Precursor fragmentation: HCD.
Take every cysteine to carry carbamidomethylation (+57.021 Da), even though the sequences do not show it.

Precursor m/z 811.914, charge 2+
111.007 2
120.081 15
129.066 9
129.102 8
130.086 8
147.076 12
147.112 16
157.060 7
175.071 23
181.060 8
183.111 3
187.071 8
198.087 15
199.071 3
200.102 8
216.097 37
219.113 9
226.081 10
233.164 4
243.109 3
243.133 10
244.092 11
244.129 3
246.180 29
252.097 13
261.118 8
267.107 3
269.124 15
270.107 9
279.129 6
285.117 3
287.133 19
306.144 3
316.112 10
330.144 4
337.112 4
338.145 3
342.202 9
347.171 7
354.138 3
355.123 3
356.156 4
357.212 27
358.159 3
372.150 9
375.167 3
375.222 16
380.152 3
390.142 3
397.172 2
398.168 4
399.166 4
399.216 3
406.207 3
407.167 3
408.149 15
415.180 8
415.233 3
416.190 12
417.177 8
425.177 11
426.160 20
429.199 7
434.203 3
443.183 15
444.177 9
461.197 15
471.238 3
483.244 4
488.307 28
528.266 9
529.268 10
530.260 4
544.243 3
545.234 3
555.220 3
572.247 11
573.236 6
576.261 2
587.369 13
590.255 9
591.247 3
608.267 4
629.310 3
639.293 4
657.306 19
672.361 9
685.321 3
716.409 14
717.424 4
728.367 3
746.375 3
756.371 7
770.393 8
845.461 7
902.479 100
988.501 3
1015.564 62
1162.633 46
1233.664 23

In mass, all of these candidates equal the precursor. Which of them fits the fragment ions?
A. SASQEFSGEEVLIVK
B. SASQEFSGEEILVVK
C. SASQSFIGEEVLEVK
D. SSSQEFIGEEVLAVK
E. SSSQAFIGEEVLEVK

SSSQAFIGEEVLEVK, labeled E.

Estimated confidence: 0.99
Ion assignments:
| m/z | ion |
|---|---|
| 120.081 | imm(F) |
| 129.102 | y1-H2O |
| 130.086 | y1-NH3 |
| 147.076 | a2 |
| 147.112 | y1 |
| 157.060 | b2-H2O |
| 175.071 | b2 |
| 187.071 | internal GE |
| 198.087 | internal SQ-H2O |
| 200.102 | internal QA |
| 216.097 | internal SQ |
| 219.113 | internal AF |
| 243.133 | internal LE |
| 244.092 | b3-H2O |
| 246.180 | y2 |
| 269.124 | internal SQA-H2O |
| 287.133 | internal SQA |
| 316.112 | internal GEE |
| 342.202 | internal EVL |
| 347.171 | internal QAF |
| 357.212 | y3-H2O |
| 358.159 | internal EEV |
| 372.150 | b4-H2O |
| 375.222 | y3 |
| 415.180 | internal GEEV |
| 429.199 | internal IGEE |
| 434.203 | internal SQAF |
| 443.183 | b5-H2O |
| 461.197 | b5 |
| 488.307 | y4 |
| 587.369 | y5 |
| 590.255 | b6-H2O |
| 608.267 | b6 |
| 672.361 | y12-H2O++ |
| 716.409 | y6 |
| 845.461 | y7 |
| 902.479 | y8 |
| 1015.564 | y9 |
| 1162.633 | y10 |
| 1233.664 | y11 |